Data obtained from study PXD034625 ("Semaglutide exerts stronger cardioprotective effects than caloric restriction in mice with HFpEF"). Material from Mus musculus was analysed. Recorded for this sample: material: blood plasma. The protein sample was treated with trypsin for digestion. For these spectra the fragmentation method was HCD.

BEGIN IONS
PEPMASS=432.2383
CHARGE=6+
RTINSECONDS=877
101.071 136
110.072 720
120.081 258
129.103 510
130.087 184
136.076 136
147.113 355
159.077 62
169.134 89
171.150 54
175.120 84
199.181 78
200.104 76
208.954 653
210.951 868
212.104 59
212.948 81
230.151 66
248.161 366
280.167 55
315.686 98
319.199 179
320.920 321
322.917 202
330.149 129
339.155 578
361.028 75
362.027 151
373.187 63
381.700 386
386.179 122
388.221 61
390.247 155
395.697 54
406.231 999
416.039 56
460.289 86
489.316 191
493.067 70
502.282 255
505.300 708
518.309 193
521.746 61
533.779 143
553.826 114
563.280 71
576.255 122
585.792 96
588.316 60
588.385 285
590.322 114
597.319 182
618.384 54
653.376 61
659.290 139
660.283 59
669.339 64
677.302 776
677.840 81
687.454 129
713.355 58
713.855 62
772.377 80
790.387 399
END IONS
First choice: KPVKDFASC[Carbamidomethyl]HLAQAPNHVVVSRK
Assignment confidence: good, 90%
Monoisotopic mass: 2587.3805 Da | Error: +2.2 ppm | Share of listed intensity explained: 26% | Bond coverage: 9 of 22 | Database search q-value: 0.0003 | Observed mass: 2587.386 Da | Residues the ladder does not order: K1-H10, A12-Q13, P15-H17, S21-R22
Matched peaks: Imm-Q (101.07), Imm-H (110.07), Imm-F (120.08), y(1)-H2O (129.10), y(1)-NH3 (130.09), y(1) (147.11), y(3) (390.25), y(4) (489.32), y(9)++ (518.31), y(10)++ (553.83), b(10)++ (585.79), y(5) (588.39), y(12)++ (653.38), b(12)-NH3++ (669.34), y(6) (687.45)